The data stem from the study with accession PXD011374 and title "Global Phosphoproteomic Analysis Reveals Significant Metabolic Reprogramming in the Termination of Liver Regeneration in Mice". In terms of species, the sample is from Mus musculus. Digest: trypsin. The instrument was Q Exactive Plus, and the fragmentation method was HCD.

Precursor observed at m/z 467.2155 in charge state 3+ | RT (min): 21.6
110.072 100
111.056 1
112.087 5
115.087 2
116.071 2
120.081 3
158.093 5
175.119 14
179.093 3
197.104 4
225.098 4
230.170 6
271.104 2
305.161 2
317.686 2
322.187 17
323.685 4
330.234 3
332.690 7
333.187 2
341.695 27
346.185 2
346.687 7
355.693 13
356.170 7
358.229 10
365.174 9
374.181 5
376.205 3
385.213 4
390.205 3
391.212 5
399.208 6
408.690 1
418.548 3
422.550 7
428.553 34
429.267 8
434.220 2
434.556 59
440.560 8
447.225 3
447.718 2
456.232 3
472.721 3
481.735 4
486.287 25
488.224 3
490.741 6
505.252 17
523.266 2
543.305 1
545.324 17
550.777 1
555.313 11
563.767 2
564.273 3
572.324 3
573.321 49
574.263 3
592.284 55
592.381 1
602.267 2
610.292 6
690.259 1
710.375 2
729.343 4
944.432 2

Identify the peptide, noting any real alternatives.
- (tmt)-QAGSHSNS(ph)FR, 0.98

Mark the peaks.
110.072,immonium H
112.087,immonium R-NH3
120.081,immonium F
158.093,y1-NH3
175.119,y1
197.104,int. SH-CO
225.098,int. SH
230.170,cleaved tag
305.161,y2-NH3
322.187,y2
330.234,a1
346.687,b5-H2O^2+
355.693,b5^2+
358.229,b1
365.174,y6-H3PO4^2+
390.205,b6-H2O^2+
391.212,y3-H3PO4
399.208,b6^2+
408.690,y7-H3PO4^2+
429.267,b2
434.556,precursor-H3PO4^3+
447.225,b7-H2O^2+
447.718,b7-NH3^2+
456.232,b7^2+
472.721,y9-H3PO4^2+
486.287,b3
490.741,b8-H3PO4^2+
505.252,y4-H3PO4
545.324,a4
555.313,b4-H2O
564.273,b9-H3PO4^2+
573.321,b4
592.284,y5-H3PO4
690.259,y5
710.375,b5
729.343,y6-H3PO4
944.432,y9-H3PO4

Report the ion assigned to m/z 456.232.
The peak at m/z 456.232 is assigned to b7^2+, which represents the first 7 residues (QAGSHSN), charge 2+.

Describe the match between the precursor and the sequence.
A theoretical m/z of 467.2154 puts the error at +0.2 ppm.